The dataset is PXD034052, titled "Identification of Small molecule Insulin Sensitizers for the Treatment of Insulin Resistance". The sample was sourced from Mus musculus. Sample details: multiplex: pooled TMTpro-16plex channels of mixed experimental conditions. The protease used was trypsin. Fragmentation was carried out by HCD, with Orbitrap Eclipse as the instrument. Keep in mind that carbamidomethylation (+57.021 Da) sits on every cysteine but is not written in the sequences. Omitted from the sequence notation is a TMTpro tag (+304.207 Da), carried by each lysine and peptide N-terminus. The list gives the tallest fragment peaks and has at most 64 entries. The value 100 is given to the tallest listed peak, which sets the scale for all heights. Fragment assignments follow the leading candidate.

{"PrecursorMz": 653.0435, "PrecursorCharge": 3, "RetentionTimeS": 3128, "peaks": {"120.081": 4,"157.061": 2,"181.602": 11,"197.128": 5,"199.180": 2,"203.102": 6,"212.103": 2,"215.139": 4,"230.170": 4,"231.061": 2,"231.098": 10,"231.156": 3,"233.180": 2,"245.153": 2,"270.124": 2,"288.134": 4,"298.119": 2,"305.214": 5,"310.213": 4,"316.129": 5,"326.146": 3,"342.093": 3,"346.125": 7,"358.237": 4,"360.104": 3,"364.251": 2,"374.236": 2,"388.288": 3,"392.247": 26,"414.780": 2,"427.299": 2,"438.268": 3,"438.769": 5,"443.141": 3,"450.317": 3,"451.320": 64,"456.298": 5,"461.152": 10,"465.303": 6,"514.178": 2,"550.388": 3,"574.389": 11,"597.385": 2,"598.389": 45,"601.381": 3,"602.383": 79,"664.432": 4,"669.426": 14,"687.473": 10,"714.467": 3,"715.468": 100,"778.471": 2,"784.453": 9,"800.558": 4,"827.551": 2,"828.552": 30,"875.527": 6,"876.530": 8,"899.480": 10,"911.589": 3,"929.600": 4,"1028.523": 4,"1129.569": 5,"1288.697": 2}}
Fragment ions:
451.320	y1 +K
598.389	y2 +F
669.426	y3 +A
784.453	y4 +D
899.480	y5 +D
1028.523	y6 +E
1129.569	y7 +T
392.247	b1 +S
602.383	b3 +PL
715.468	b4 +L
828.552	b5 +I
929.600	b6 +T
1288.697	b9 +EDD
911.589	b6-H2O
364.251	a1
574.389	a3
687.473	a4
800.558	a5
197.128	internal IT-H2O
203.102	internal TE-CO
215.139	internal IT
231.061	internal DD
231.098	internal TE
342.093	internal EDD-H2O
346.125	internal TED
360.104	internal EDD
461.152	internal TEDD
120.081	immonium F
305.214	tag ion
Likeliest peptide: SPLLITEDDAFK - 99%
Chemical formula: C77[13C]14H147N15[15N]4O27
Theoretical neutral mass: 1956.1065 Da
Bond coverage: 10 of 11
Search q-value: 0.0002
Measured neutral mass: 1956.109 Da
Stretches of unproven order: P2-L3